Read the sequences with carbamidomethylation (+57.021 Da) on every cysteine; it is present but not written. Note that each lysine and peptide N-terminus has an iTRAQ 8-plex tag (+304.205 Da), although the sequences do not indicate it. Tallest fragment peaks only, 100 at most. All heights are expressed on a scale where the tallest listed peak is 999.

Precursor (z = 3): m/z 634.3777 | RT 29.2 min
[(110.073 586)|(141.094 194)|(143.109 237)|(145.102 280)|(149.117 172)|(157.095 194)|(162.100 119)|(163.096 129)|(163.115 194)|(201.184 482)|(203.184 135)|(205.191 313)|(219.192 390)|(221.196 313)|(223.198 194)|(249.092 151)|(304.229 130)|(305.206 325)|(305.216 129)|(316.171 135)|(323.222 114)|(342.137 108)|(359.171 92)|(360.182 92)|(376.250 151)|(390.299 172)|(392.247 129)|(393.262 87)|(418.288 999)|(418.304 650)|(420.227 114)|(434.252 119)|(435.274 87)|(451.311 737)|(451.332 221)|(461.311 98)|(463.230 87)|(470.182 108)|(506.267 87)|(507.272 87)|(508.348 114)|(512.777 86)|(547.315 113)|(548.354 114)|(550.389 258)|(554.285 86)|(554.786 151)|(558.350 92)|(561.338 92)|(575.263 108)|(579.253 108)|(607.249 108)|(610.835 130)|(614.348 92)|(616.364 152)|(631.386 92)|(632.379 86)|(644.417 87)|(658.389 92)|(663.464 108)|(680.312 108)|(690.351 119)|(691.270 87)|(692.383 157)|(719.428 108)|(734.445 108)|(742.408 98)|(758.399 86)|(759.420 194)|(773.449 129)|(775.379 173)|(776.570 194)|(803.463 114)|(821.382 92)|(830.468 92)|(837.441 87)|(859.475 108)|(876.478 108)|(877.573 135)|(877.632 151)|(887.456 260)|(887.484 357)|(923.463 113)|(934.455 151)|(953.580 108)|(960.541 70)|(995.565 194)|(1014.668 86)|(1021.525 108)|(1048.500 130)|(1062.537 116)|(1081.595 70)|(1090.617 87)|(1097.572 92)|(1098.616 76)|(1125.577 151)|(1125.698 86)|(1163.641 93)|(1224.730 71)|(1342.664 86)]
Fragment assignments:
110.07	immonium H
305.22	cleaved tag
390.30	a1
418.30	b1
451.31	y1
512.78	b6^2
550.39	y2
554.29	b7-H2O^2
554.79	b7-NH3^2
607.25	internal PEDQH
610.84	b8-H2O^2
663.46	y3
759.42	b4
887.48	b5
1014.67	y6
1125.58	b7
1125.70	y7-NH3
Proposed peptide: IPEDQHTLLVK
Estimated confidence: 99%
Formula: C72[13C]14H145N21[15N]2O24 | Precursor mass error: -6.9 ppm | Explained intensity: 25% | Bonds covered: 8 of 10 | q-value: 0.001 | Protein match: E3 UFM1-protein ligase 1 (UFL1, A0ABI7WWA1) | Location: 745-755 | Taxon: Felis catus | Precursor neutral mass: 1900.111 Da | Residues the ladder does not order: P2-D4

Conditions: Biological source: Felis catus. The sample: time: 7 days post-infection. The protease here was trypsin. The data come from TripleTOF 5600.